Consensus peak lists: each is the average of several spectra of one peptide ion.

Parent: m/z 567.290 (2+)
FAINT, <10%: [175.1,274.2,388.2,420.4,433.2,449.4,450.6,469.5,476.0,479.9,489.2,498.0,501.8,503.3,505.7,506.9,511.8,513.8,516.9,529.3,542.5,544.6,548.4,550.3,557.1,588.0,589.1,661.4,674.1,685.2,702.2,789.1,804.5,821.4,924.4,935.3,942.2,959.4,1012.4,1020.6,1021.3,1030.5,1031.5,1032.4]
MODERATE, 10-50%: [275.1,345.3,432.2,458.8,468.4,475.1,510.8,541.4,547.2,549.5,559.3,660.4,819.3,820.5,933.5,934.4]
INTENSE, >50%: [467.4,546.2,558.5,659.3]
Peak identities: y1 at 175.1 | y3 at 345.3 | y4 at 432.2 | y4 M+1 at 433.2 | y8²⁺ at 467.4 | b4 at 475.1 | b4 M+1 at 476.0 | y9²⁺ at 510.8 | y5 at 546.2 | y5 M+1 at 547.2 | precursor-H2O²⁺ at 558.5 | y6 at 659.3 | y6 M+1 at 660.4 | b6-NH3 at 685.2 | b6 at 702.2 | y7 at 819.3 | y8 at 933.5 | y8 M+1 at 934.4 | b9 at 959.4
Matches:
1) LSNC[+57.0215]INSGIR (99%)
Mods: carbamidomethylation on C4; Chemical formula: C45H80N16O16S; Calculated monoisotopic mass: 1132.5659 Da; Bonds covered: 8 of 9; From protein: Glucose-1-phosphate adenylyltransferase (glgC, P0A6V1); Residues whose order the peaks leave open: G8-I9

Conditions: Organism: Escherichia coli. How were the ions fragmented? By CID. Fragments were measured at unit resolution, so match them within 0.5 m/z.